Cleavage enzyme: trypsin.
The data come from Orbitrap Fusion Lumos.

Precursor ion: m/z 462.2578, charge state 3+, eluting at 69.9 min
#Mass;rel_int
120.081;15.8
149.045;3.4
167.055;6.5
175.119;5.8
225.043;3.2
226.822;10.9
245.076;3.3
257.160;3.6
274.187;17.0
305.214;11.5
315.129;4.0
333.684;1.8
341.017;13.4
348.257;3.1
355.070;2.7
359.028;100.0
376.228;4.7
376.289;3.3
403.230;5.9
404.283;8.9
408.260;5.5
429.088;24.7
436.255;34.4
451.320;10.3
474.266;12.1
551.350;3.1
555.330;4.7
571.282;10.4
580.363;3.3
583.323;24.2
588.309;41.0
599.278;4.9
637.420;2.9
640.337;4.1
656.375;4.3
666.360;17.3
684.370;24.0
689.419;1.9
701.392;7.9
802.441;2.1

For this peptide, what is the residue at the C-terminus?
It is arginine (R).

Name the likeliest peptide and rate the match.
{"[+304.2071]-MFTINAEVR": "99%"}

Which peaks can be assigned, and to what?
588.309 = y5; 436.255 = b1; 583.323 = b2; 684.370 = b3; 666.360 = b3-H2O; 274.187 = y2; 120.081 = imm F; 474.266 = y4; 305.214 = whole tag; 571.282 = y5-NH3; 701.392 = y6; 403.230 = y3; 175.119 = y1; 408.260 = a1; 555.330 = a2; 656.375 = a3; 315.129 = int NAE; 257.160 = y2-NH3; 802.441 = y7

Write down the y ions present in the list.
y1, y2, y3, y4, y5, y6 and y7.

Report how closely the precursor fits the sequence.
That is an error of +0.8 ppm, since the calculated m/z is 462.2574.

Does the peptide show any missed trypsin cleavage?
It has none.